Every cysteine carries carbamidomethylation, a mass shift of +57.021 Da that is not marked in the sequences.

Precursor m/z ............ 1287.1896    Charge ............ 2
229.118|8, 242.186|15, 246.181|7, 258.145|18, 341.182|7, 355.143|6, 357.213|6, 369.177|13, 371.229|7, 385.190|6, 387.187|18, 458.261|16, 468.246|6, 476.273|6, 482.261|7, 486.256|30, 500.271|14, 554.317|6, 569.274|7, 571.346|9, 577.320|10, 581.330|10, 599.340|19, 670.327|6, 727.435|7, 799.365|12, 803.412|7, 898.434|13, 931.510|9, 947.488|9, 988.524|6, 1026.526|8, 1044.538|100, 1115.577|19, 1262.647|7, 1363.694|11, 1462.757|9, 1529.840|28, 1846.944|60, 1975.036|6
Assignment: VETGVLKPGMVVTFAPPCLTTEVK (confidence 99%)
Modified residues: only the fixed ones
Molecular formula: C116H193N27O34S2
Theoretical neutral mass: 2572.3645 Da
Explained intensity: 86%
Bonds covered: 14 of 23
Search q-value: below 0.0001
Fragment assignments: b2 = 229.118; internal LK = 242.186; y2 = 246.181; internal TGV = 258.145; internal PPC = 355.143; y3-H2O = 357.213; b4-H2O = 369.177; internal TGVL = 371.229; internal PGMV = 385.190; b4 = 387.187; y4-H2O = 458.261; b5-H2O = 468.246; y4 = 476.273; b5 = 486.256; internal PPCLT = 569.274; a6 = 571.346; y5 = 577.320; b6-H2O = 581.330; b6 = 599.340; internal PPCLTT = 670.327; b7 = 727.435; y8 = 947.488; y9-H2O = 1026.526; y9 = 1044.538; y10 = 1115.577; y11 = 1262.647; y12 = 1363.694; y13 = 1462.757; b15 = 1529.840; y17 = 1846.944; y18 = 1975.036

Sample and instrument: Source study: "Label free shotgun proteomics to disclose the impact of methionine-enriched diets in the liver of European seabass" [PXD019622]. The analysed material came from Dicentrarchus labrax. Sample details: material: liver; time: 85 days of feeding. The peptides come from proteins digested with trypsin. Instrument for these spectra: Q Exactive.